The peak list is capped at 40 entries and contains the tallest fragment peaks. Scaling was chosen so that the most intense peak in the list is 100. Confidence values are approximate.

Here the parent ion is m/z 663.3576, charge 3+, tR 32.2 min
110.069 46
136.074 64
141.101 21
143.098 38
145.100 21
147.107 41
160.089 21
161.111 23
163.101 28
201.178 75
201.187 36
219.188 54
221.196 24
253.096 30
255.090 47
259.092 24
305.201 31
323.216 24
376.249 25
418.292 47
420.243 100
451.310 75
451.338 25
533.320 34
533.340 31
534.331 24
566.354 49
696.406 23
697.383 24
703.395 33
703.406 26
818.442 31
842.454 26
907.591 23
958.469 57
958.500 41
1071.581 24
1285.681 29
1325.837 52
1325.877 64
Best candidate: [+304.2054]-DIYFDLVDHDK[+304.2054]
Confidence in the match: 99%
Lower-ranked matches: none
Modifications: an iTRAQ 8-plex tag on the N-terminus and an iTRAQ 8-plex tag on K11
Chemical formula: C77[13C]14H138N20[15N]2O27
Mass error: -0.1 ppm
Explained intensity: 37%
Bond coverage: 9 of 10
Measured neutral mass: 1987.051 Da
Assigned peaks: 110.069: H immonium | 136.074: Y immonium | 420.243: b1 | 451.310: y1 | 533.320: b2 | 566.354: y2 | 696.406: b3 | 703.406: y3 | 818.442: y4 | 958.469: b5 | 1071.581: b6 | 1285.681: b8

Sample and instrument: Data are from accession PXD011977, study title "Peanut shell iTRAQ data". Origin (species): Arachis hypogaea. Sample conditions: run type: fraction series; material: shell; extract: high-pH reversed-phase peptide fraction; itraq channels: mixed treatment conditions. The proteins had been digested by trypsin. MS instrument: TripleTOF 5600.